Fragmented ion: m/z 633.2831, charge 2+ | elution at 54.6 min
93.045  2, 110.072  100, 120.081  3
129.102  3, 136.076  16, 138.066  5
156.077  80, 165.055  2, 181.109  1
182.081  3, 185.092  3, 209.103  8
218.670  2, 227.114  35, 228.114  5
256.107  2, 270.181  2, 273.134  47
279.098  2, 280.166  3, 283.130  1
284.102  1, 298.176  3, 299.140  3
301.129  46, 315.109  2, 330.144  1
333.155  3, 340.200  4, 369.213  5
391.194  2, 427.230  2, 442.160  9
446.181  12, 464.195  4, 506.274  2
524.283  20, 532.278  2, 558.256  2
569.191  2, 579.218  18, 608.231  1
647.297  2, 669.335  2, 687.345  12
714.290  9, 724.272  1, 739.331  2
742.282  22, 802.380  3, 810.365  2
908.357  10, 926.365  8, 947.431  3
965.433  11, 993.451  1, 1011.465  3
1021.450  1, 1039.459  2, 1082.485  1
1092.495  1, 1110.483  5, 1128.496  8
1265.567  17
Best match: HYYDYPSIAH - 99%
Monoisotopic mass: 1264.5513 Da | Share of listed intensity explained: 88% | Bonds covered: 9 of 9 | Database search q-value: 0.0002 | Protein: Integrin beta-1 (ITGB1, P05556) | Position in protein: 312-321 | Taxon: Homo sapiens
Fragment matches: 156.077 is y1, 227.114 is y2, 340.200 is y3, 427.230 is y4, 524.283 is y5, 687.345 is y6, 802.380 is y7, 965.433 is y8, 1128.496 is y9, 301.129 is b2, 464.195 is b3, 579.218 is b4, 742.282 is b5, 926.365 is b7, 1039.459 is b8, 1110.483 is b9, 138.066 is y1-H2O, 209.103 is y2-H2O, 506.274 is y5-H2O, 669.335 is y6-H2O, 947.431 is y8-H2O, 446.181 is b3-H2O, 724.272 is b5-H2O, 908.357 is b7-H2O, 1021.450 is b8-H2O, 1092.495 is b9-H2O, 273.134 is a2, 714.290 is a5, 185.092 is int. PS, 279.098 is int. YD, 280.166 is int. PSI-H2O, 298.176 is int. PSI, 369.213 is int. PSIA, 442.160 is int. YYD, 110.072 is imm H, 136.076 is imm Y

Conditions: The specimen is from Homo sapiens. Experimental condition: extract: MHC class I immunoprecipitated peptides. Data were acquired on peptides that had not been treated with a protease. Instrument of acquisition: orbitrap.